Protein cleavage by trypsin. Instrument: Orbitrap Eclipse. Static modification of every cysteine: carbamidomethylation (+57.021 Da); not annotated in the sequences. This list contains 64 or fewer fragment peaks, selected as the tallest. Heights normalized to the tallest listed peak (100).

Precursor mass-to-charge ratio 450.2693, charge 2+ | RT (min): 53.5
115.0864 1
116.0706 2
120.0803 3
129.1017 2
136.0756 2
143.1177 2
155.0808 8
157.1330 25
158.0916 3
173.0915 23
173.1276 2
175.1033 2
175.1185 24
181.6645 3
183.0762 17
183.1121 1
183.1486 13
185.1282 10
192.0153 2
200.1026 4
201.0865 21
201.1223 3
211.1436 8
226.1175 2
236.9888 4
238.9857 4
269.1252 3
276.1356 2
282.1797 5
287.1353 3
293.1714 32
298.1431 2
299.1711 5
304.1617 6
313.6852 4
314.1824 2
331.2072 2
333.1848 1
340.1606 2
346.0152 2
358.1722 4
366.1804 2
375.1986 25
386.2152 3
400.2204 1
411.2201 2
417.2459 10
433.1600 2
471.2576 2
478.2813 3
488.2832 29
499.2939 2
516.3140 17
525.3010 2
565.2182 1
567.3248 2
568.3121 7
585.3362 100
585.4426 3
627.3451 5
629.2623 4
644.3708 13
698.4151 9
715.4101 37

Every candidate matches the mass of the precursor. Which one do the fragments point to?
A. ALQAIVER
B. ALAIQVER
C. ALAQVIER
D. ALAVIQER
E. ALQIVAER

Final answer: C, ALAQVIER. Count of matched b and y ions: 5 for A, 5 for B, 7 for C, 5 for D and 5 for E.

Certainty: almost certain
Ions assigned:
ion	m/z
y1	175.1185
y2	304.1617
y3	417.2459
y4	516.3140
y5	644.3708
y6	715.4101
b2	185.1282
y1-NH3	158.0916
y2-NH3	287.1353
y3-NH3	400.2204
y5-NH3	627.3451
y5-H2O 2+	313.6852
a2	157.1330
int. AQV	299.1711
Probable second peptide in the scan: EALPLAER/2 at m/z 449.75, with b2 201.0865, y3 375.1986, y4 488.2832, y5 585.3362, y6 698.4151